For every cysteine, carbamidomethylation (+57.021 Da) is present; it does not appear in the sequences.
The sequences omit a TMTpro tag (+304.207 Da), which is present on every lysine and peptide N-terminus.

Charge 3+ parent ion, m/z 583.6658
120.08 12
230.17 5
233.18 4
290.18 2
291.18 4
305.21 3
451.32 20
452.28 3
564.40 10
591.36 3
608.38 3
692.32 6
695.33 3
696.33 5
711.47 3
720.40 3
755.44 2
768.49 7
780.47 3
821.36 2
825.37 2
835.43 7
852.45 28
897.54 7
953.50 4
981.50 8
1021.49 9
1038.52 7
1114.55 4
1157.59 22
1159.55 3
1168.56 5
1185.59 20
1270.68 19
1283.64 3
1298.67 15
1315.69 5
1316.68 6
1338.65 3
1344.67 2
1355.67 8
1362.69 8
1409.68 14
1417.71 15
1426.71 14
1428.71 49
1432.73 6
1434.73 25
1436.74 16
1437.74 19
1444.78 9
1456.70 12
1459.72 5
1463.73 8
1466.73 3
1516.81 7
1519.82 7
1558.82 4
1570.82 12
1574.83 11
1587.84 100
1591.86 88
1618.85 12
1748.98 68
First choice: FREDEGFIK
Assignment confidence: firm, 99%
Modifications: only the fixed ones; Elemental formula: C68[13C]14H127N15[15N]4O22; Monoisotopic mass: 1747.9754 Da; Precursor error: +0.1 ppm; Backbone bonds with an ion: 7 of 8; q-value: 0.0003; Stretches of unproven order: E3-D4
Ions assigned:
- 120.08: imm F
- 305.21: intact tag
- 451.32: y1
- 452.28: b1
- 564.40: y2
- 591.36: b2-NH3
- 608.38: b2
- 711.47: y3
- 720.40: b3-NH3
- 768.49: y4
- 835.43: b4-NH3
- 852.45: b4
- 897.54: y5
- 953.50: a5
- 981.50: b5
- 1021.49: b6-NH3
- 1038.52: b6
- 1157.59: a7
- 1168.56: b7-NH3
- 1185.59: b7
- 1270.68: a8
- 1298.67: b8
- 1748.98: parent

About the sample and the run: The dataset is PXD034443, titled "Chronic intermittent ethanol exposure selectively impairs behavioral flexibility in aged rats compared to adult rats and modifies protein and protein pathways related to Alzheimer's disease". Derived from Rattus norvegicus. The sample: material: hippocampus; time: aged (70 weeks old at start); tmt mix: ethanol gavage and water gavage rats; fraction: 2. Protease: trypsin. Acquired on Q Exactive HF.